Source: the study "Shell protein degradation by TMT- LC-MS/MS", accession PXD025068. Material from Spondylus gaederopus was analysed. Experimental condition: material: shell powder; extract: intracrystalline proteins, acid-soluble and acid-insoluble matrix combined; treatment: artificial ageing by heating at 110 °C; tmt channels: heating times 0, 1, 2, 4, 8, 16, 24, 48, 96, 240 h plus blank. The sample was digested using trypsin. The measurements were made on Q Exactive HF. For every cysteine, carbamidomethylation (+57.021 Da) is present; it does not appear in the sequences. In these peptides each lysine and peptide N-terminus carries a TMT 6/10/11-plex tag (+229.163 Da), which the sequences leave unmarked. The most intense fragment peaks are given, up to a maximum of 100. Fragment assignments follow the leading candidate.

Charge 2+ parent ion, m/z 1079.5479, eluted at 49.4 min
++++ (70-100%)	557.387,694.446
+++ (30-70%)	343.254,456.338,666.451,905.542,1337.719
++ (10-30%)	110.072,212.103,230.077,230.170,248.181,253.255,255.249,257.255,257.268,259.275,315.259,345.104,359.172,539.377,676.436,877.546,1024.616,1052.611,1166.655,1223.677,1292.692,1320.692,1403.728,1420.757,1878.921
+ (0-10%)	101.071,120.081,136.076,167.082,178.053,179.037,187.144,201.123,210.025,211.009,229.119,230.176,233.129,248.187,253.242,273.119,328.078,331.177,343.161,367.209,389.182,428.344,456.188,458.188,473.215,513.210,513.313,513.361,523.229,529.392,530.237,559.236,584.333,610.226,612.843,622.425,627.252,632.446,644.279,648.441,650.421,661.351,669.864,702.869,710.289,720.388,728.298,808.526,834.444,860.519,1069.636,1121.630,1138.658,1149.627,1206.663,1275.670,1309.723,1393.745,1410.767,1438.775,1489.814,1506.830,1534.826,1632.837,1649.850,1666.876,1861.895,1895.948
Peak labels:
343.254,b1 +I
456.338,b2 +I
557.387,b3 +T
694.446,b4 +H
905.542,b6 +PN
1052.611,b7 +F
1166.655,b8 +N
1223.677,b9 +G
1337.719,b10 +N
1438.775,b11 +T
1666.876,b13 +LD
1895.948,b15 +ND
539.377,b3-H2O
676.436,b4-H2O
1149.627,b8-NH3
1320.692,b10-NH3
1420.757,b11-H2O
1534.826,b12-NH3
1649.850,b13-NH3
1878.921,b15-NH3
315.259,a1
428.344,a2
529.392,a3
666.451,a4
877.546,a6
1024.616,a7
1138.658,a8
1309.723,a10
1410.767,a11
201.123,internal LD-CO
212.103,internal PN
229.119,internal LD
230.077,internal DN
273.119,internal GNT
343.161,internal LDN
345.104,internal DND
359.172,internal PNF
458.188,internal LDND
473.215,internal PNFN
530.237,internal PNFNG
644.279,internal PNFNGN
110.072,H immonium
120.081,F immonium
230.170,intact tag
Peptide call: IITHPNFNGNTLDNDIM - very high, 99%
Modifications: only the fixed ones
Molecular formula: C91[13C]4H149N24[15N]O30S
Intensity explained: 71%
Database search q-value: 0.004
Source protein: Trypsin (P00761)
Neutral mass: 2157.081 Da
Peptide ends: one end was not made by the enzyme